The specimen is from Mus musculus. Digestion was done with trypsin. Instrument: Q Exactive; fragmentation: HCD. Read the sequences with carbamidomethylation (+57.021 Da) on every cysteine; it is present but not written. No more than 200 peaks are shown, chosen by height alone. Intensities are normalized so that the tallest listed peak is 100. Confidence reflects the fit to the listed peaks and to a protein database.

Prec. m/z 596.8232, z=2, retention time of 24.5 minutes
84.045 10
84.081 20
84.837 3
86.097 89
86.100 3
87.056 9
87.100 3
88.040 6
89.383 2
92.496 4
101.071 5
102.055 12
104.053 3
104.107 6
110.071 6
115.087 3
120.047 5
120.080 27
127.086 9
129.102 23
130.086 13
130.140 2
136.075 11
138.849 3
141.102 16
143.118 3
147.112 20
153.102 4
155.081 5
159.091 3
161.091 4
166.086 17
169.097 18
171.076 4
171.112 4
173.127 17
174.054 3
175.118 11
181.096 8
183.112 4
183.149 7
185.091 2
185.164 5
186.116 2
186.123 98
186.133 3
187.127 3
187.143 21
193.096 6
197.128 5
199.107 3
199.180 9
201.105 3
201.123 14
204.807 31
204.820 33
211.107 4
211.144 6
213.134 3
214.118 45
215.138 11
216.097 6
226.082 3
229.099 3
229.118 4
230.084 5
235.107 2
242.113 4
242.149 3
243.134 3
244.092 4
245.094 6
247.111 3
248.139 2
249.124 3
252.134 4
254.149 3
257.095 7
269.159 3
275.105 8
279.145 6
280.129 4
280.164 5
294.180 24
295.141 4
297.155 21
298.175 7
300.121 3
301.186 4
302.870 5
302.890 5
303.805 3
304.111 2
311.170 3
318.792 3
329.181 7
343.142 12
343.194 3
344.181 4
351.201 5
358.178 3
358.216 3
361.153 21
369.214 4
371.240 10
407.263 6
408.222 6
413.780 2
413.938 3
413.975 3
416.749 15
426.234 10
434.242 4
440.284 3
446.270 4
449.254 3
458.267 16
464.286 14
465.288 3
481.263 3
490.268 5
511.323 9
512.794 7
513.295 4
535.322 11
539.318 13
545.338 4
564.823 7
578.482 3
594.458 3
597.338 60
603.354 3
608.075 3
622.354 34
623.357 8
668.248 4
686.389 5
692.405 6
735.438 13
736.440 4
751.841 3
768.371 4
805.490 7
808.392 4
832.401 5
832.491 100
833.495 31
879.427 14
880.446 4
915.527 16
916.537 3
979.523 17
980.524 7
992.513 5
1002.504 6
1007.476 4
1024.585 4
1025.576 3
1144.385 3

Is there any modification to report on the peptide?
Yes. To report: oxidation on M3.

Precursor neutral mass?
The m/z less the proton mass (1.00728), all multiplied by 2, is 1191.632 Da.

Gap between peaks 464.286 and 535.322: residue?
The observed gap, 71.036, agrees with the residue mass of alanine (A), 71.037.

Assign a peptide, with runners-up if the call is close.
NVM[Oxidation]PLSAGLFK - 99%

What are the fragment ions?
84.081 imm K-NH3
86.097 imm L/I
87.056 a1
87.100 imm L/I 13C
104.053 imm M
120.080 imm F
129.102 y1-H2O
130.086 y1-NH3
143.118 int(GL-CO)
147.112 y1
171.112 int(GL)
173.127 int(LS-CO)
183.112 int(LS-H2O)
183.149 int(PL-CO)
186.123 a2
187.127 a2 13C
201.123 int(LS)
211.144 int(PL)
214.118 b2
216.097 int(SAG)
242.149 int(AGL)
245.094 int(M[Oxidation]P)
247.111 int(VM[Oxidation])
280.164 int(PLS-H2O)
294.180 y2
297.155 b3-CH4SO
298.175 int(PLS)
329.181 int(LSAG)
343.142 b3-H2O
358.178 int(M[Oxidation]PL)
361.153 b3
369.214 int(PLSA)
407.263 y3
416.749 y8++
426.234 int(PLSAG)
458.267 y9-CH4SO++
464.286 y4
465.288 y4 13C
481.263 y9-H2O++
490.268 y9++
535.322 y5
539.318 int(PLSAGL)
564.823 prec-CH4SO++
622.354 y6
623.357 y6 13C
735.438 y7
736.440 y7 13C
768.371 b8-H2O
832.491 y8
833.495 y8 13C
915.527 y9-CH4SO
916.537 y9-CH4SO 13C
979.523 y9
980.524 y9 13C

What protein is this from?
Ryanodine receptor 2 (Ryr2, E9Q401), residues 1563 to 1573.